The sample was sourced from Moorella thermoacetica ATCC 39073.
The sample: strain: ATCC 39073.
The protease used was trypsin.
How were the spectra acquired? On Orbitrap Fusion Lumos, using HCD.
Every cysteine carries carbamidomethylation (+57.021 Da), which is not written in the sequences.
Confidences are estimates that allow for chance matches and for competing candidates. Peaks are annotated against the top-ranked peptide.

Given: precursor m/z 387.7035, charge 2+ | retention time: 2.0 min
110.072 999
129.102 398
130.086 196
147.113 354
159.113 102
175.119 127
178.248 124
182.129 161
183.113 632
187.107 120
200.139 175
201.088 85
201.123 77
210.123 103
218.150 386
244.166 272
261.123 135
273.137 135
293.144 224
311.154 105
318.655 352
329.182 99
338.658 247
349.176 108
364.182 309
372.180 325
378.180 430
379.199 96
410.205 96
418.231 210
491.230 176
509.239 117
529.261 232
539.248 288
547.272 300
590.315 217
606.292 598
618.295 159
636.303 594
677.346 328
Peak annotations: 147.113 is y1 +K | 218.150 is y2 +A | 418.231 is y4 +AE | 547.272 is y5 +E | 129.102 is y1-H2O | 130.086 is y1-NH3 | 201.123 is y2-NH3 | 529.261 is y5-H2O | 210.123 is b2-H2O | 410.205 is b4-H2O | 539.248 is b5-H2O | 200.139 is a2 | 329.182 is a3
Suggested sequence: QVEAEAK [0.99]
Modifications: none | Precursor error: +0.7 ppm | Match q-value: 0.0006 | Residues whose order the peaks leave open: Q1-V2, A4-E5